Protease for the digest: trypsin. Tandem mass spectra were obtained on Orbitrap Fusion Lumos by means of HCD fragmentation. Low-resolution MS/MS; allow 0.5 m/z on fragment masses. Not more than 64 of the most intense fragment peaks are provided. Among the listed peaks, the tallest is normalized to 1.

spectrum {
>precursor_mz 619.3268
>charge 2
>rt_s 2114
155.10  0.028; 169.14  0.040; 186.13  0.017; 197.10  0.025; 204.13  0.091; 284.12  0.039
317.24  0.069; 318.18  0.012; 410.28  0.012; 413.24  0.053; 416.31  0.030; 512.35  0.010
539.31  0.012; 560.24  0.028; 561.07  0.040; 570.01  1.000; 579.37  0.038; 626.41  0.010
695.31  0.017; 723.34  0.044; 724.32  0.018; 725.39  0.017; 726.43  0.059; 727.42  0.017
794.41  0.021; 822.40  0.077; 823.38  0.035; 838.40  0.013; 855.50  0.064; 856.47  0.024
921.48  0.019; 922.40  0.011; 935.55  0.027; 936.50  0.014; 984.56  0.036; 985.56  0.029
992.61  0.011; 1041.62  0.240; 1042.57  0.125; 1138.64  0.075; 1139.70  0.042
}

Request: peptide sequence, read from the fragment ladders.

For the precursor at m/z 619.3268 in charge state 2+, the neutral mass is 1236.639 Da.

From the C-terminus, the y series, with water plus one proton (19.018) as its origin:
y2 204.13: +185.11 = a mass that would fit A + N, or G + K/Q
y3 317.24: +113.11 = L/I
y4 416.31: +99.07 = V
y5 579.37: +163.06 = Y
y6 726.43: +147.06 = F
y7 855.50: +129.07 = E
y8 984.56: +129.06 = E
y9 1041.62: +57.06 = G
y10 1138.64: +97.02 = P
Subtracting the last y ion from MH+: 99.01 = V

Beginning at a proton (1.007), read the b ions from the N-terminus:
b2 197.10: +196.09 = a mass that would fit P + V
b ion 512.35: +315.25 = a mass that would fit E + W
b ion 822.40: +310.05 = a mass that would fit F + Y, or M(+15.99) + Y
b ion 921.48: +99.08 = V
Going from the last b ion to the whole peptide (MH+ minus water): 298.16 = residues not identified by this step

These singly charged ions give only part of the sequence: VPGEEFYVL[185.11]. Any L could be I.

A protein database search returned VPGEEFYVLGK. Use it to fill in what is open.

185.11 Da is GK, whose residues add up to 185.116.
The peptide's calculated mass is 1236.639 Da.

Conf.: 99%
Fragment matches:
204.13 y2
317.24 y3
416.31 y4
579.37 y5
726.43 y6
855.50 y7
984.56 y8
1041.62 y9
1138.64 y10
570.01 y10^2
197.10 b2
512.35 b5
822.40 b7
921.48 b8
186.13 y2-18
169.14 a2
794.41 a7
727.42 y6+i
823.38 b7+i
856.47 y7+i
922.40 b8+i
985.56 y8+i
1042.57 y9+i
1139.70 y10+i